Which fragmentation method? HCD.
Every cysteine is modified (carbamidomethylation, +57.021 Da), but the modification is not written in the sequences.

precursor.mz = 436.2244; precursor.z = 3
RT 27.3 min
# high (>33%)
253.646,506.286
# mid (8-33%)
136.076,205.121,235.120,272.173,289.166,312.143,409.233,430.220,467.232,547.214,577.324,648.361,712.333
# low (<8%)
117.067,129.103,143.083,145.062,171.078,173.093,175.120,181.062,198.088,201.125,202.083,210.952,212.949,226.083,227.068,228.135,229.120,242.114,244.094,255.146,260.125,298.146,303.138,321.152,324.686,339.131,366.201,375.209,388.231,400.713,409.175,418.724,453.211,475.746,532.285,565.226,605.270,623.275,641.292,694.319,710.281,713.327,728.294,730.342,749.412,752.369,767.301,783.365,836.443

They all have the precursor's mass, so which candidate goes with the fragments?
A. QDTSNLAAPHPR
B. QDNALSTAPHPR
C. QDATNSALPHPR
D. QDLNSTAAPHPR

D, QDLNSTAAPHPR.

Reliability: confident, 99%
Fragment assignments: 175.12 y1, 272.17 y2, 409.23 y3, 205.12 y3^2, 506.29 y4, 253.65 y4^2, 577.32 y5, 289.17 y5^2, 648.36 y6, 324.69 y6^2, 749.41 y7, 375.21 y7^2, 836.44 y8, 418.72 y8^2, 475.75 y9^2, 532.29 y10^2, 244.09 b2, 730.34 b7, 255.15 y2-17, 366.20 y7-18^2, 467.23 y9-17^2, 226.08 b2-18, 227.07 b2-17, 453.21 b4-18, 641.29 b6-18, 712.33 b7-18, 783.37 b8-18, 430.22 prec-18^3, 143.08 int AA, 173.09 int TA, 201.13 int DL-28, 202.08 int NS, 228.14 int LN, 229.12 int DL, 235.12 int PH, 242.11 int STA-18, 260.13 int STA